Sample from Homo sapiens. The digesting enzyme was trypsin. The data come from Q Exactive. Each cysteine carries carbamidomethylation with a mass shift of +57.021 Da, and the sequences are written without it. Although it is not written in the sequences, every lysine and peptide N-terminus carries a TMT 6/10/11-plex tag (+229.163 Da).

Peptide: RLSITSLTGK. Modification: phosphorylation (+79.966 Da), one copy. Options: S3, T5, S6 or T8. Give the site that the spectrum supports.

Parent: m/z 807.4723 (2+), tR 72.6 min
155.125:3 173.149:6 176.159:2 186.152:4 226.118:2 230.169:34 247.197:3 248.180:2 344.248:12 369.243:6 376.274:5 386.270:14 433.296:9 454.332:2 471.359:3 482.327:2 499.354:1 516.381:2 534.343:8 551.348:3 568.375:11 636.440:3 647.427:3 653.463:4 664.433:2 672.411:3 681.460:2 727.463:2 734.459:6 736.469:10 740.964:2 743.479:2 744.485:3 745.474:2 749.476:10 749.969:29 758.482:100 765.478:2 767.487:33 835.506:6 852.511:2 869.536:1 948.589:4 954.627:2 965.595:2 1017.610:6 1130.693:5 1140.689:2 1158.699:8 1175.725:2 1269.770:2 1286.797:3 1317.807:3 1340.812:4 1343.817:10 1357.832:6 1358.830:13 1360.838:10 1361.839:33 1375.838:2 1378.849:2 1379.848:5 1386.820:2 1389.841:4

The peptide is RLS(+79.97)ITSLTGK, with the modification on S3. y6 at 835.506 and y7 at 948.589 can be matched with the modification on S3, but not with it on T5. Evidence: y5 at 734.459, y6 at 835.506 and y7 at 948.589. Fits S3. Does not fit S6. The observation of y3 at 534.343, y5 at 734.459 and y6 at 835.506 is consistent with S3 and inconsistent with T8.

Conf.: firm, 99%
Ions assigned:
mz,ion
230.169,whole tag
376.274,y1
386.270,b1
433.296,y2
471.359,a2
482.327,b2-NH3
499.354,b2
534.343,y3
568.375,b3-H3PO4
647.427,y4
681.460,b4-H3PO4
734.459,y5
758.482,prec-H3PO4²⁺
835.506,y6
869.536,b6-H3PO4
948.589,y7
1017.610,y8-H3PO4
1130.693,y9-H3PO4
1140.689,b9-H3PO4